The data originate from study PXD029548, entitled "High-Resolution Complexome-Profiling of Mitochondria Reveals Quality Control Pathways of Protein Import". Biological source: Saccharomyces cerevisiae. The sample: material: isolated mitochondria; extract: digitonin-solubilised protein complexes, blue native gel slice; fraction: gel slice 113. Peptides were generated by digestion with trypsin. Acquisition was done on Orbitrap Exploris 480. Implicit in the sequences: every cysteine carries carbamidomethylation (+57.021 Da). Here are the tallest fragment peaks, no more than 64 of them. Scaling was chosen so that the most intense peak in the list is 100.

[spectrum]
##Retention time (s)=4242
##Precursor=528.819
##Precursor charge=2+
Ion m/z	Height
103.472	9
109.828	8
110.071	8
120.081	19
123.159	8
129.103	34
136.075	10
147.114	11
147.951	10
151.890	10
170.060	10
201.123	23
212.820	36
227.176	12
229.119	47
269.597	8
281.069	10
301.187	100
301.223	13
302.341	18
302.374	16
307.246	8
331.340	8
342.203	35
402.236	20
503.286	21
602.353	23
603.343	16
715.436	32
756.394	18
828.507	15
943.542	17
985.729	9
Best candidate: IDILVTTPGK
Estimated confidence: 99%
PTMs: none
Chemical formula: C48H85N11O15
Calculated mass: 1055.6227 Da
Matched intensity: 59%
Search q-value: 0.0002
Precursor neutral mass: 1055.623 Da
Residues whose order the peaks leave open: P8-G9
Peak annotations:
301.187	y3
229.119	b2
342.203	b3
129.103	y1-H2O
715.436	y7
201.123	a2
602.353	y6
503.286	y5
402.236	y4
943.542	y9
227.176	internal IL
147.114	y1